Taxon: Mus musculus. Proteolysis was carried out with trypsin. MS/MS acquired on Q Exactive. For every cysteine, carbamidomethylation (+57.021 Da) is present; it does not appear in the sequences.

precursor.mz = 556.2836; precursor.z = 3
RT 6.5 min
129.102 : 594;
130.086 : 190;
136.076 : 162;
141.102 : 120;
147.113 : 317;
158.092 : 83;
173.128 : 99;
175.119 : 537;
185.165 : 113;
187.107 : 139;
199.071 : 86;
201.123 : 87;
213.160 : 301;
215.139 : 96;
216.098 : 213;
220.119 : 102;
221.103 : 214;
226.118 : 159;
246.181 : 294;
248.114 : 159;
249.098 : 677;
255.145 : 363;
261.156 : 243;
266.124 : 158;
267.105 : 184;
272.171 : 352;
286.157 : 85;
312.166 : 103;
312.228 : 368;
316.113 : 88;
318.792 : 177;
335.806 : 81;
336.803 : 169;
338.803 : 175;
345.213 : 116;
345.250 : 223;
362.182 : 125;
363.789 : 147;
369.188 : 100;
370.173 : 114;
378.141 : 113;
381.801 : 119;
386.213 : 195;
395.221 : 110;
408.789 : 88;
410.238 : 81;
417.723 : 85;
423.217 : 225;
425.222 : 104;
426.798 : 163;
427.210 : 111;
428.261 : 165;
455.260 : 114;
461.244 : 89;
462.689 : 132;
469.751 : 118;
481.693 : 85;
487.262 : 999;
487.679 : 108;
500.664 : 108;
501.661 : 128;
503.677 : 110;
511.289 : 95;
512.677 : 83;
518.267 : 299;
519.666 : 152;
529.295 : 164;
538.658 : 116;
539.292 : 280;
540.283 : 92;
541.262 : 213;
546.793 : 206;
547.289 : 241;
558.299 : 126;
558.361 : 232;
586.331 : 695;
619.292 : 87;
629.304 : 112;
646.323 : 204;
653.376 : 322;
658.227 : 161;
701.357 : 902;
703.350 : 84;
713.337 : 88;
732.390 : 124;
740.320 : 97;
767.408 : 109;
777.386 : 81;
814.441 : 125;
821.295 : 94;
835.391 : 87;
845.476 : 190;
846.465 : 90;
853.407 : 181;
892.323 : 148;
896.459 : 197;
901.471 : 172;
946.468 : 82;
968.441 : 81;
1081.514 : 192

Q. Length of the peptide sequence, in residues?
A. 14 residues in total.

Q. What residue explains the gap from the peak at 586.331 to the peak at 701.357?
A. The gap amounts to 115.026; the matching residue is aspartate (D) at residue mass 115.027.

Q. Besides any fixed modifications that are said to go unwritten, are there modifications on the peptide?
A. No, nothing to report.

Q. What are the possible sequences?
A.
- IKEHEESLDVTNPR | 99%

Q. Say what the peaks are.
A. 487.262 y4, 701.357 y6, 586.331 y5, 175.119 y1, 255.145 y2-NH3, 272.171 y2, 541.262 b9++, 386.213 y3, 1081.514 b9, 853.407 b7, 901.471 y8, 814.441 y7, 427.210 b7++, 369.188 y3-NH3, 713.337 y12++, 835.391 b7-H2O, 158.092 y1-NH3, 777.386 y13++

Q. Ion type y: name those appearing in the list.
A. y1, y2, y3, y4, y5, y6, y7, y8, y12 and y13.

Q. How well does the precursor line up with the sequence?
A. Since the calculated m/z is 556.2847, the error works out to -1.9 ppm.